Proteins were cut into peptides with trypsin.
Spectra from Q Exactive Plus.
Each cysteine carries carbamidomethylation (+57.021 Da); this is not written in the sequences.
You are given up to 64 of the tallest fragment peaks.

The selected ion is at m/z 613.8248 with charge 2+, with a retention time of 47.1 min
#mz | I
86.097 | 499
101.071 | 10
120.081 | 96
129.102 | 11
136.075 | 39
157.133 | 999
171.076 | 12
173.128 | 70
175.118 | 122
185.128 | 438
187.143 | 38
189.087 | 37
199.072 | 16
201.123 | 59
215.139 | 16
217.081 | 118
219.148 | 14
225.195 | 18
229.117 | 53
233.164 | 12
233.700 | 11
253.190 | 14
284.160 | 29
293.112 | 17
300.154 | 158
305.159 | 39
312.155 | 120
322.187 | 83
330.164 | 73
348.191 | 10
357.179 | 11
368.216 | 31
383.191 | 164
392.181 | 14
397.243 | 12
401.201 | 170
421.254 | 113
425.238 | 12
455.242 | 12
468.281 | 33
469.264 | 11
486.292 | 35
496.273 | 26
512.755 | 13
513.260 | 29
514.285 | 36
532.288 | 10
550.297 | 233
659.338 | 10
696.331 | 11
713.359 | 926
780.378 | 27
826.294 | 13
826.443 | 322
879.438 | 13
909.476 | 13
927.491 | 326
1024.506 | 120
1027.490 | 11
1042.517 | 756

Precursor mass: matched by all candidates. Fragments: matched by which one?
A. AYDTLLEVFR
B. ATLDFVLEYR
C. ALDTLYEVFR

Selected: C, ALDTLYEVFR.

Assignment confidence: 99%
Ion assignments: Imm-L/I (86.097) | Imm-F (120.081) | Imm-Y (136.075) | a2 (157.133) | y1 (175.118) | b2 (185.128) | TL-CO internal (187.143) | DT-CO internal (189.087) | DT-H2O internal (199.072) | LD-CO internal (201.123) | TL internal (215.139) | DT internal (217.081) | LD internal (229.117) | YE internal (293.112) | b3 (300.154) | y2-NH3 (305.159) | LDT-H2O internal (312.155) | y2 (322.187) | LDT internal (330.164) | y5^2 (357.179) | b4-H2O (383.191) | YEV internal (392.181) | b4 (401.201) | y3 (421.254) | y7-H2O^2 (455.242) | a5 (486.292) | b5-H2O (496.273) | y8-H2O^2 (512.755) | b5 (514.285) | y4-H2O (532.288) | y4 (550.297) | b6-H2O (659.338) | y5-NH3 (696.331) | y5 (713.359) | y6 (826.443) | y7-H2O (909.476) | y7 (927.491) | y8-H2O (1024.506) | y8 (1042.517)